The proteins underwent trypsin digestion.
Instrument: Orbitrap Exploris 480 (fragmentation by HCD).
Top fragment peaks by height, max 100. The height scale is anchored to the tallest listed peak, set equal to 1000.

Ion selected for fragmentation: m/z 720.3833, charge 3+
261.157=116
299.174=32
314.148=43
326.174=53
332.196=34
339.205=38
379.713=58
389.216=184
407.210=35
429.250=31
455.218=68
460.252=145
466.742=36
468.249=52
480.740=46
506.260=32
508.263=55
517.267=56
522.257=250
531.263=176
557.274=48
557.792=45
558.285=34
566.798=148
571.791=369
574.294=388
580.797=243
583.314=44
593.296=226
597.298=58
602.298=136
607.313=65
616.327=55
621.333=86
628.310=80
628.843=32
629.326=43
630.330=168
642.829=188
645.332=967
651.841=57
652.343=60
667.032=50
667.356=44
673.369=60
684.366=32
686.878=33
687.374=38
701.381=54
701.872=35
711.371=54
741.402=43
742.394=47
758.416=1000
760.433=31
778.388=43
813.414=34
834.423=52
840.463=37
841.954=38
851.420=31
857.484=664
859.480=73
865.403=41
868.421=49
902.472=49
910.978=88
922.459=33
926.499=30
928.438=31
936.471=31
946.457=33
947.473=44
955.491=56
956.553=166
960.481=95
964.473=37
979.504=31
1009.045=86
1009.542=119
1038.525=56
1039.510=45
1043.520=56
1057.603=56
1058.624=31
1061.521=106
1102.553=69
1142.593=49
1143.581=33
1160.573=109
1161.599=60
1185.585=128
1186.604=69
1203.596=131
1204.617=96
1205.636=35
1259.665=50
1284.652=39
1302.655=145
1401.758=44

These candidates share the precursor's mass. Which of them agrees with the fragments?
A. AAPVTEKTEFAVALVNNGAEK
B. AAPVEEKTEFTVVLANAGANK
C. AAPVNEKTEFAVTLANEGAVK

Candidate B, AAPVEEKTEFTVVLANAGANK. Matched b and y ion counts: 3 for A, 24 for B and 4 for C.

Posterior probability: 99%
Matched peaks: 261.157: y2, 332.196: y3, 389.216: y4, 460.252: y5, 574.294: y6, 645.332: y7, 758.416: y8, 379.713: y8++, 857.484: y9, 429.250: y9++, 956.553: y10, 1057.603: y11, 667.356: y13++, 910.978: y17++, 1009.045: y19++, 339.205: b4, 468.249: b5, 597.298: b6, 955.491: b9, 1102.553: b10, 1203.596: b11, 602.298: b11++, 1302.655: b12, 651.841: b12++, 557.274: y6-NH3, 628.310: y7-NH3, 741.402: y8-NH3, 840.463: y9-NH3, 902.472: y17-NH3++, 1185.585: b11-H2O, 593.296: b11-H2O++, 1284.652: b12-H2O, 642.829: b12-H2O++, 299.174: int LAN, 314.148: int ANAG, 326.174: int PVE, 455.218: int PVEE, 506.260: int KTEF, 583.314: int PVEEK, 652.343: b12++ M+1, 1009.542: y19++ M+1